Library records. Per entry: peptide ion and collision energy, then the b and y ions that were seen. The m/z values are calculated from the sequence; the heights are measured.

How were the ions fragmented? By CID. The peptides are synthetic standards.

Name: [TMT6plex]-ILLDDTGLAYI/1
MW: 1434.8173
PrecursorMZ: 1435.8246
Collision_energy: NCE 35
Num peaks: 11
456.338 4 b2+
569.422 2 b3+
684.449 10 b4+
799.476 14 b5+
900.524 4 b6+
957.545 21 b7+
980.494 2 y9+
1070.630 23 b8+
1093.578 2 y10+
1141.667 47 b9+
1304.730 100 b10+

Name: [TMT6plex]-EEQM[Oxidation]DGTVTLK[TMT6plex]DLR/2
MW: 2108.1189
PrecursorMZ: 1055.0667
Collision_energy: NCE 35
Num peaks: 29
359.213 5 b1+
403.230 2 y3+
488.255 8 b2+
587.871 2 y8++
616.314 14 b3+
760.488 7 y4+
763.349 2 b4+
811.443 2 y12++
873.572 4 y5+
875.964 4 y13++
878.376 58 b5+
911.469 3 b12++
935.398 5 b6+
968.011 6 b13++
974.620 10 y6+
1036.445 1 b7+
1073.688 4 y7+
1135.514 3 b8+
1174.736 3 y8+
1231.757 100 y9+
1236.562 2 b9+
1346.784 5 y10+
1349.646 2 b10+
1493.819 2 y11+
1621.878 2 y12+
1706.904 1 b11+
1750.921 2 y13+
1821.930 25 b12+
1935.015 2 b13+

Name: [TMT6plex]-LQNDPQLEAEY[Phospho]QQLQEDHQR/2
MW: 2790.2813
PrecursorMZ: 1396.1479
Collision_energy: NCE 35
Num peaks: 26
440.236 8 y3+
471.313 3 b2+
555.263 3 y4+
585.356 4 b3+
684.306 3 y5+
700.383 100 b4+
812.365 3 y6+
925.449 8 y7+
997.934 1 y15++
1038.578 6 b7+
1046.460 2 y16++
1053.507 2 y8+
1167.621 14 b8+
1181.566 3 y9+
1238.658 4 b9+
1309.092 3 b19++
1367.700 6 b10+
1424.595 4 y10+
1553.638 1 y11+
1610.730 2 b11+
1624.675 8 y12+
1738.789 2 b12+
1753.718 2 y13+
1866.802 3 y14+
1979.931 2 b14+
1994.860 25 y15+

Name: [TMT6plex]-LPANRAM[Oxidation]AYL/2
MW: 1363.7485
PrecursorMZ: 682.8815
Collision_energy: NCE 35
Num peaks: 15
295.165 2 y2+
343.254 60 b1+
391.248 5 b5++
426.766 3 b6++
500.284 5 b7++
511.344 4 b3+
535.803 8 b8++
584.275 1 y5+
617.334 36 b9++
625.387 3 b4+
740.376 1 y6+
781.488 2 b5+
852.525 1 b6+
925.456 1 y8+
1022.509 100 y9+

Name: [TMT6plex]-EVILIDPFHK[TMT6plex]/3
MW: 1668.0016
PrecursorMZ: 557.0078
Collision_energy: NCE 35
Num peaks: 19
257.171 42 y2++
330.705 8 y3++
359.213 2 b1+
376.276 28 y1+
379.232 100 y4++
436.745 10 y5++
458.281 4 b2+
493.287 2 y6++
513.335 33 y2+
571.365 10 b3+
647.374 6 b9++
655.905 4 y9++
660.403 6 y3+
684.449 18 b4+
757.456 15 y4+
797.533 10 b5+
872.483 3 y5+
912.560 68 b6+
1156.682 6 b8+

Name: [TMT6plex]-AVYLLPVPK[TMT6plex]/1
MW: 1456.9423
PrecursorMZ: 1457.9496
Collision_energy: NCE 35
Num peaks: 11
473.328 51 y2+
563.339 29 b3+
669.450 66 y4+
676.423 54 b4+
782.534 17 y5+
789.507 100 b5+
886.560 12 b6+
895.618 5 y6+
985.628 81 b7+
1058.681 12 y7+
1157.750 7 y8+